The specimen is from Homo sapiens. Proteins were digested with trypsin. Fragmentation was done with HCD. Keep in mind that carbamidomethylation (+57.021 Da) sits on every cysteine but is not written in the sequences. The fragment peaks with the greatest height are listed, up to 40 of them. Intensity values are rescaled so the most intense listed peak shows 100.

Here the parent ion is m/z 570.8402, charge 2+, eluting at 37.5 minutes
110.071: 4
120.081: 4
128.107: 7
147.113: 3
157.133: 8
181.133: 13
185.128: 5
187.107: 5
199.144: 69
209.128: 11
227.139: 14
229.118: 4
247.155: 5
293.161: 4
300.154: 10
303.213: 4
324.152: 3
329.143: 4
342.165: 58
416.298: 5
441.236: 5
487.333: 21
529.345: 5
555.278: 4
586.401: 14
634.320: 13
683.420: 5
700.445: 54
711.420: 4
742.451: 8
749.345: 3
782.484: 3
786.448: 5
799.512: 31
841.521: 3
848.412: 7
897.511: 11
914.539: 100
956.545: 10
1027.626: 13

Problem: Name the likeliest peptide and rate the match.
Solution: (ac)-ALDVNVALRK
P(correct): 99%

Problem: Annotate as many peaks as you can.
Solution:
- 147.113: y1
- 157.133: int AL-CO
- 185.128: int AL
- 199.144: a2
- 209.128: b2-H2O
- 227.139: b2
- 229.118: int LD
- 303.213: y2
- 324.152: b3-H2O
- 329.143: int DVN
- 342.165: b3
- 416.298: y3
- 441.236: b4
- 487.333: y4
- 555.278: b5
- 586.401: y5
- 683.420: y6-NH3
- 700.445: y6
- 782.484: y7-NH3
- 799.512: y7
- 897.511: y8-NH3
- 914.539: y8
- 1027.626: y9

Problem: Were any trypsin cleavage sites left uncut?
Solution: After R9; 1 in total.

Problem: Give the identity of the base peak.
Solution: Ion y8 is the peak at m/z 914.539: the last 8 residues (DVNVALRK), charge 1+.